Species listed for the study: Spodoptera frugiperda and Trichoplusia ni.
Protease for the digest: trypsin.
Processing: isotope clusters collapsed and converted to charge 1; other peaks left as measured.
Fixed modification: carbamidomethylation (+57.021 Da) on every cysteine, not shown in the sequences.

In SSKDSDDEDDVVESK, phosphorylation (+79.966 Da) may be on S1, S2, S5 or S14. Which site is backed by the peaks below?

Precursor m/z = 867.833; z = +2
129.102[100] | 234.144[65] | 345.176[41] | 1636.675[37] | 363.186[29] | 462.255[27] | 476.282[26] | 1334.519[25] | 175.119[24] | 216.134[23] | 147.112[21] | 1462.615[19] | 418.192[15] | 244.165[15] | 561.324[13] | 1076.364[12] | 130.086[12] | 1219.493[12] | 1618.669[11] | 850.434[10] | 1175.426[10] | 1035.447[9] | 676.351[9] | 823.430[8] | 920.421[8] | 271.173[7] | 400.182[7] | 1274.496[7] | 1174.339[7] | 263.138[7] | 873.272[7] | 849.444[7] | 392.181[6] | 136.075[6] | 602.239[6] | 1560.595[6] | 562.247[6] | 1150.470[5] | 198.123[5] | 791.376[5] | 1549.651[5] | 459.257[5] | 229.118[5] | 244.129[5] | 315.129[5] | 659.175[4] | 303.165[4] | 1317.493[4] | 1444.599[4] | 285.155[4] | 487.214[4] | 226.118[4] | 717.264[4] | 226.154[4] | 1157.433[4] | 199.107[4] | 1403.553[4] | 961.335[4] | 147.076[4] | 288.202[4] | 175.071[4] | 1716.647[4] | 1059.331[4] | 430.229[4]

A fit to b3 at 303.165, b4 at 418.192 and y13 at 1560.595 is obtained with S5 and not with S2. When tested against b3 at 303.165, b4 at 418.192 and y13 at 1560.595, the placement at S5 holds and the placement at S1 does not. Modification at S5 explains y2 at 234.144, y3 at 363.186 and y4 at 462.255; modification at S14 does not. The site is S5, that is, SSKDS[+79.9663]DDEDDVVESK.

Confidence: 99%
Fragment assignments:
  147.112 y1
  234.144 y2
  363.186 y3
  462.255 y4
  561.324 y5
  676.351 y6
  791.376 y7
  920.421 y8
  1035.447 y9
  1150.470 y10
  1560.595 y13
  175.071 b2
  303.165 b3
  418.192 b4
  1174.339 b10
  129.102 y1-H2O
  130.086 y1-NH3
  216.134 y2-H2O
  345.176 y3-H2O
  1219.493 y11-H3PO4
  1334.519 y12-H3PO4
  1462.615 y13-H3PO4
  1549.651 y14-H3PO4
  285.155 b3-H2O
  400.182 b4-H2O
  487.214 b5-H3PO4
  602.239 b6-H3PO4
  717.264 b7-H3PO4
  961.335 b9-H3PO4
  1076.364 b10-H3PO4
  1175.426 b11-H3PO4
  1274.496 b12-H3PO4
  1403.553 b13-H3PO4
  147.076 a2
  229.118 VE internal
  244.129 KD internal